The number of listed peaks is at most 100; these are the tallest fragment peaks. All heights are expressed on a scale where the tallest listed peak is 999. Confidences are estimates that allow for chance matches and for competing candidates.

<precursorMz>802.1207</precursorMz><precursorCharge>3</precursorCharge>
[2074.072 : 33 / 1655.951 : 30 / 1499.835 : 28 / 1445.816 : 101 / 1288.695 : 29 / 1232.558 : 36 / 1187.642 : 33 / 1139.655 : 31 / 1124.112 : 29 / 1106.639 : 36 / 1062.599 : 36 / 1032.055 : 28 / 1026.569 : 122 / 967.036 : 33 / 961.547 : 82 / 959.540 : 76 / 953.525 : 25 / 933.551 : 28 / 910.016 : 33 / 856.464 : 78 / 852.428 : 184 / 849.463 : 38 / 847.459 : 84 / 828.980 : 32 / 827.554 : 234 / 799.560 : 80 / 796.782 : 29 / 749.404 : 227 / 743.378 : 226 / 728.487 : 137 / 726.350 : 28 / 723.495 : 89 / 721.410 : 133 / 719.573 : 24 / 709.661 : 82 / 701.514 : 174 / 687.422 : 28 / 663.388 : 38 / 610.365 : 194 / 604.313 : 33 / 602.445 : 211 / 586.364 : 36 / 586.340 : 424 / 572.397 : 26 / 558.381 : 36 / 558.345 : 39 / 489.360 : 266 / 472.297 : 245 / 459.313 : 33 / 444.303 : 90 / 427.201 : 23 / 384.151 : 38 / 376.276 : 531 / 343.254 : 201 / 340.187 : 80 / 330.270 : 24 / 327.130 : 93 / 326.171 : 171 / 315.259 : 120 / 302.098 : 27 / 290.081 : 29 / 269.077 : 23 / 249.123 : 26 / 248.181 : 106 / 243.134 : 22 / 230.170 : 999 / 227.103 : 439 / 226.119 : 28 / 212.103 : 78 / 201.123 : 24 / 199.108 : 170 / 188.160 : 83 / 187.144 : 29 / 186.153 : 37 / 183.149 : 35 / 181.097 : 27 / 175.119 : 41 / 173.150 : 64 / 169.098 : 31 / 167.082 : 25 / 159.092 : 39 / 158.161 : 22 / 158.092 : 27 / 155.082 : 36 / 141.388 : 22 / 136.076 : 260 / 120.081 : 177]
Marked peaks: 376.276 y1; 489.360 y2; 602.445 y3; 701.514 y4; 1106.639 y8; 610.365 y9 2+; 1445.816 y11; 1655.951 y13; 910.016 y14 2+; 967.036 y15 2+; 343.254 b1; 472.297 b2; 586.340 b3; 749.404 b4; 959.540 b6; 315.259 a1; 444.303 a2; 558.345 a3; 721.410 a4; 340.187 internal IPE; 136.076 imm. Y; 230.170 whole tag
Candidates, best first:
1. [+229.1629]-LENYPIPELGPNDVLLK[+229.1629] + a sodium ion in place of a proton (+21.982 Da) (site open), probable, 90%
Protein match: Sorbitol dehydrogenase (Sord, Q64442); Residues: 22-38; Species: Mus musculus; Neutral mass: 2403.340 Da

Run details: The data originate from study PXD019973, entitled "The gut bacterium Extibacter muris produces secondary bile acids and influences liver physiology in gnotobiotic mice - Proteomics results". Sample organism: Mus musculus. Recorded for this sample: material: liver. Peptides were generated by digestion with trypsin. Measurements were performed with Q Exactive HF as the instrument.